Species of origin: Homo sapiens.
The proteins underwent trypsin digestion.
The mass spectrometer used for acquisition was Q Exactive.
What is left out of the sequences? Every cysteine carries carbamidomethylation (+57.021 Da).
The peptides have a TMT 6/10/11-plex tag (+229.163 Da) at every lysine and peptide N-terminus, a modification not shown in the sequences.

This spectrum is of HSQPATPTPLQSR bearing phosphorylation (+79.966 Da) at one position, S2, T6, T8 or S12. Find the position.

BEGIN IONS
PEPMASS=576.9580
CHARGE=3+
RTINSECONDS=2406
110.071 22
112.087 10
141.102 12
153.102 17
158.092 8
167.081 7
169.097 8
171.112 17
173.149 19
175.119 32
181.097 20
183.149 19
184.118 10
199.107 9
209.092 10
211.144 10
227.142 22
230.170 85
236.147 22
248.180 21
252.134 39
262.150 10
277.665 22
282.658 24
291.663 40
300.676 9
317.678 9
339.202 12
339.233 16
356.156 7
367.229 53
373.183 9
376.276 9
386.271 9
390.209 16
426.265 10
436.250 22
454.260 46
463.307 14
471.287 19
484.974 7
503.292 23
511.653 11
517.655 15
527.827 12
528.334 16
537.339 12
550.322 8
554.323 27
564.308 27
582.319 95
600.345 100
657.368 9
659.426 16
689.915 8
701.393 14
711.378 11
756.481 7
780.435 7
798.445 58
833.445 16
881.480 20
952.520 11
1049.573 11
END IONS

The evidence from y6 at 701.393 and y7 at 798.445 fits T6 and not T8. T6 accounts for b3++ at 291.663, b2 at 454.260 and b3 at 582.319, which S2 cannot do. Checked against y4 at 503.292, y5 at 600.345 and y7 at 798.445: T6 fits, no fit for S12. The modification is on T6: HSQPAT[+79.9663]PTPLQSR.

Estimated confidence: 99%
Labelled peaks:
175.119 y1
262.150 y2
390.209 y3
503.292 y4
600.345 y5
300.676 y5++
701.393 y6
798.445 y7
367.229 b1
184.118 b1++
454.260 b2
582.319 b3
291.663 b3++
158.092 y1-NH3
373.183 y3-NH3
780.435 y7-H2O
881.480 y8-H3PO4
952.520 y9-H3PO4
1049.573 y10-H3PO4
436.250 b2-H2O
564.308 b3-H2O
282.658 b3-H2O++
833.445 b6-H3PO4
339.233 a1
426.265 a2
554.323 a3
141.102 int PA-CO
169.097 int PA
171.112 int PT-CO
181.097 int PT-H2O
183.149 int PL-CO
199.107 int PT
211.144 int PL
339.202 int PLQ
110.071 Imm-H
112.087 Imm-R-NH3
230.170 intact tag